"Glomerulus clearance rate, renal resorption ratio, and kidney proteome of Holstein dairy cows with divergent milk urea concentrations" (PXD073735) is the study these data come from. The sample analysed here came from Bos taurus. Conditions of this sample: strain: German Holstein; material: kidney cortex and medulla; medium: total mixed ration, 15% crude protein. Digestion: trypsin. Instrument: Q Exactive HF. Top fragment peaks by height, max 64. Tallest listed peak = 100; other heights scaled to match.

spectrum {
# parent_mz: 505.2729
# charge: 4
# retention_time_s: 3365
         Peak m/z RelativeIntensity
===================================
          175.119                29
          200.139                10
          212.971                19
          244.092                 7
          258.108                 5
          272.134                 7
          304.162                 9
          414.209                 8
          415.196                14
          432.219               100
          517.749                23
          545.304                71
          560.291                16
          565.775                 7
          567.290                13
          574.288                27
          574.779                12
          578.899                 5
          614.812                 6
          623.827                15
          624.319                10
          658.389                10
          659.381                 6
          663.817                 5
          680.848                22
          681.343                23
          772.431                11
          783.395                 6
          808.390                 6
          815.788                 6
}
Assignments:
175.119  y1
244.092  int(DQ)
258.108  int(QE)
272.134  b2
304.162  y2
414.209  y3-H2O
415.196  y3-NH3
432.219  y3
517.749  b8++
545.304  y4
565.775  b9-NH3++
574.288  b9++
614.812  b10-H2O++
623.827  b10++
658.389  y5
680.848  b11++
681.343  b11++ 13C
772.431  y6
Possible peptides:
#1 RDYKVDQEIVNIIQER | 0.99
Modifications: none | Error: +1.6 ppm | Backbone bonds with an ion: 9 of 15 | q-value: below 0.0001 | From protein: NADH dehydrogenase [ubiquinone] 1 beta subcomplex subunit 10 (NDUFB10, Q02373) | Species: Bos taurus | Neutral mass: 2017.062 Da